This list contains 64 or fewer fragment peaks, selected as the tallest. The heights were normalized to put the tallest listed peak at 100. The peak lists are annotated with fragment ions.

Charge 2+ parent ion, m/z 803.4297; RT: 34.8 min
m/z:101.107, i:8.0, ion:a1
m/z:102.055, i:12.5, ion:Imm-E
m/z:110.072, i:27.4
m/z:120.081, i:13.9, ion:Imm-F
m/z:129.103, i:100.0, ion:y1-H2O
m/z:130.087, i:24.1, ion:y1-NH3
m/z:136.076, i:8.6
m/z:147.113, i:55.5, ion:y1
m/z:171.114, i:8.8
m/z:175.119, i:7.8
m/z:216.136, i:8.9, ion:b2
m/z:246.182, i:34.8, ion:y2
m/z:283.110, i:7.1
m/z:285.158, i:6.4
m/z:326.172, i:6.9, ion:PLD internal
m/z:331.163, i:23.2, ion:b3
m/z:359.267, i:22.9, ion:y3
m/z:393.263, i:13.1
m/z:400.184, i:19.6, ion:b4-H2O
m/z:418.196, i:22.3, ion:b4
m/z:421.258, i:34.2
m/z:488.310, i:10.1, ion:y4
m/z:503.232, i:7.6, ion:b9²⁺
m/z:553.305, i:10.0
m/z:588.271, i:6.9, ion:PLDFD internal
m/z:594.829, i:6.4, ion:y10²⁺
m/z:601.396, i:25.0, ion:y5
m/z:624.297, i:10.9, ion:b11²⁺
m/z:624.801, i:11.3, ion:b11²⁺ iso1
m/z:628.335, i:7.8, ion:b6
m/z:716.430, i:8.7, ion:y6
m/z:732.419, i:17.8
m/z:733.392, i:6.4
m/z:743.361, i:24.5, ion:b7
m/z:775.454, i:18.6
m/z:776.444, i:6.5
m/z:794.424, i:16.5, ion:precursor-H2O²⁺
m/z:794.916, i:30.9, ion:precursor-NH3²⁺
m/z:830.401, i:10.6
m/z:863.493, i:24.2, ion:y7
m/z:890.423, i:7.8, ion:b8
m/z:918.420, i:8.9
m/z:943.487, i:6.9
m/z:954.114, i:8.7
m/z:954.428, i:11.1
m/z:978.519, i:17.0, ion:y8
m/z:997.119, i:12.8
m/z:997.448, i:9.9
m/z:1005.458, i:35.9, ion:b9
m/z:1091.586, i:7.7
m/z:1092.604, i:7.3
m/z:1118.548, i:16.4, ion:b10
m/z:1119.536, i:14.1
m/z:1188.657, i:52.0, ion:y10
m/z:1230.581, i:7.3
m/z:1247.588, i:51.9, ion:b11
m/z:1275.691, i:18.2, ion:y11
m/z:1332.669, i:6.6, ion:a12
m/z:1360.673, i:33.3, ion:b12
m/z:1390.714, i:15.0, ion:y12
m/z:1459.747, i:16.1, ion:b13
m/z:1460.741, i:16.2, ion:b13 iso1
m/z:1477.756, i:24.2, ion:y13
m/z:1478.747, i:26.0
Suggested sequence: KSDSPLDFDLELVK (firm)
Chemical formula: C72H116N16O25 | Theoretical neutral mass: 1604.8298 Da | Precursor mass error: +9.4 ppm | Share of listed intensity explained: 74% | Backbone bonds with an ion: 12 of 13 | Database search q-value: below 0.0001 | Source protein: Arginine--tRNA ligase (argS, Q72CN5) | Protein positions: 405-418 | Protein's organism: Nitratidesulfovibrio vulgaris | Precursor neutral mass: 1604.845 Da | Order taken from the database: P5-L6

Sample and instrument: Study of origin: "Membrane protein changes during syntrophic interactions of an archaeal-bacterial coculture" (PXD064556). Species in the dataset: Nitratidesulfovibrio vulgaris str. Hildenborough and Methanococcus maripaludis S2. Proteins were digested with trypsin. Mass spectrometer Orbitrap Exploris 480, fragmentation HCD.